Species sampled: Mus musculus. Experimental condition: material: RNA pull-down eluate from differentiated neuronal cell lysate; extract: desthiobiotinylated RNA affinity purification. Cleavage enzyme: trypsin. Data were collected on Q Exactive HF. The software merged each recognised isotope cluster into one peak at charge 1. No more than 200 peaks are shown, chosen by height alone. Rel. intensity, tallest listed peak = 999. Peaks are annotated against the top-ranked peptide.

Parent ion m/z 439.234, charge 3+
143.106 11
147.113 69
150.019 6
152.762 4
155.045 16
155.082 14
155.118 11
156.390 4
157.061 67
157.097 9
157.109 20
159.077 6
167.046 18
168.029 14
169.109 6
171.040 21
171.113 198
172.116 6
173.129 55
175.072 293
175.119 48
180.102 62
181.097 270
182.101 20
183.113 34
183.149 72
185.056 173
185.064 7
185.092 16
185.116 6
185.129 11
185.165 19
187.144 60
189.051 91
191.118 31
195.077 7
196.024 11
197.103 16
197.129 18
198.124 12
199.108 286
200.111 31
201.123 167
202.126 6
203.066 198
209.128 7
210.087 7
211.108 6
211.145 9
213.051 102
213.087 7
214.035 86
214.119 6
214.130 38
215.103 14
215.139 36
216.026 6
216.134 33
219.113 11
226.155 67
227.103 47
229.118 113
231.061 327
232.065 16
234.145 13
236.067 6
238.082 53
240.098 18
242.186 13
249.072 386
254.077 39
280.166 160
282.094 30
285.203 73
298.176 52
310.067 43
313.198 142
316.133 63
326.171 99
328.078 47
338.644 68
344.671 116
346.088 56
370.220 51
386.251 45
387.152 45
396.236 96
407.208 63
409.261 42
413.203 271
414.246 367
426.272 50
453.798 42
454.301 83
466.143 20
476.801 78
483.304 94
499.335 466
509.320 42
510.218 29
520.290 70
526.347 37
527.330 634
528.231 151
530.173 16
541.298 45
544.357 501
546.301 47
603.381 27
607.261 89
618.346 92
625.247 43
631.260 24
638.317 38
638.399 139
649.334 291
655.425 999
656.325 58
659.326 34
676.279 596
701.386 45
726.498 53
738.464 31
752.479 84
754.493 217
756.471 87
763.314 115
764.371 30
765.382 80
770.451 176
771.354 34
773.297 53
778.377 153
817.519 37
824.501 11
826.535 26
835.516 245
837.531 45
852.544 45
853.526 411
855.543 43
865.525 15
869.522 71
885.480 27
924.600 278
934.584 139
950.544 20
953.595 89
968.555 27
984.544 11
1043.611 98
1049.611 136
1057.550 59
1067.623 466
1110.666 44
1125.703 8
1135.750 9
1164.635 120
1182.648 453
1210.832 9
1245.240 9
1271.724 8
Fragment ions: 197.103 = b2-NH3 | 214.130 = b2 | 231.061 = y2-H2O | 232.065 = y2-H2O M+1 | 249.072 = y2 | 280.166 = PTV-H2O internal | 285.203 = a3 | 298.176 = PTV internal | 313.198 = b3 | 346.088 = y3-H2O | 386.251 = a4 | 396.236 = b4-H2O | 413.203 = PTVD internal | 414.246 = b4 | 426.272 = KPTV internal | 476.801 = b9++ | 499.335 = a5 | 509.320 = b5-H2O | 527.330 = b5 | 528.231 = PTVDD internal | 638.399 = b6-NH3 | 655.425 = b6 | 752.479 = b7 | 771.354 = y7-H2O | 835.516 = b8-H2O | 853.526 = b8 | 934.584 = b9-H2O | 1049.611 = b10-H2O | 1067.623 = b10 | 1164.635 = b11-H2O | 1182.648 = b11
Plausible peptides: {"RGVTIKPTVDDD": 0.99}
Intensity explained: 45%; Bonds covered: 10 of 11; Source protein: Eukaryotic translation initiation factor 2 subunit 3, X-linked (Eif2s3x, Q9Z0N1); Measured neutral mass: 1314.680 Da; Residues whose order the peaks leave open: R1-G2